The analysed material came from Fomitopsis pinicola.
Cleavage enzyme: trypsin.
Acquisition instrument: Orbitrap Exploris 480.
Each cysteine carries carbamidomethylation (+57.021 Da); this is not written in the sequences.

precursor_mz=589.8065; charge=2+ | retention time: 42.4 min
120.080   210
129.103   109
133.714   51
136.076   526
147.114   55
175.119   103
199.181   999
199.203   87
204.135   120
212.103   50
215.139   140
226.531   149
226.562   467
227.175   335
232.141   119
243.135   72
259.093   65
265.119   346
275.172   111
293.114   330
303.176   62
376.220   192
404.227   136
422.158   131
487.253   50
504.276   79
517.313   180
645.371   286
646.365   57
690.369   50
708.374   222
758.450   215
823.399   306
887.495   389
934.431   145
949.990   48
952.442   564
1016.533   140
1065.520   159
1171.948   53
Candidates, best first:
1. LLEDGFQTAGK 99%
Formula: C52H83N13O18 | Theoretical neutral mass: 1177.5979 Da | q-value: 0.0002 | Precursor neutral mass: 1177.598 Da
Peak identities:
- imm F, 120.080
- y1-H2O, 129.103
- y1, 147.114
- a2, 199.181
- y2, 204.135
- internal-LE-CO, 215.139
- b2, 227.175
- internal-LE, 243.135
- y3, 275.172
- y4, 376.220
- y5-NH3, 487.253
- y5, 504.276
- y7-H2O, 690.369
- y7, 708.374
- y8, 823.399
- y9-H2O, 934.431
- y9, 952.442
- y10, 1065.520
Further peaks fit a co-eluting peptide: YEELQITAGR [z=2] - y1 175.119, y2 232.141, b2 293.114, y3 303.176, y4 404.227, b3 422.158, y5 517.313, y6 645.371, y7 758.450, y8 887.495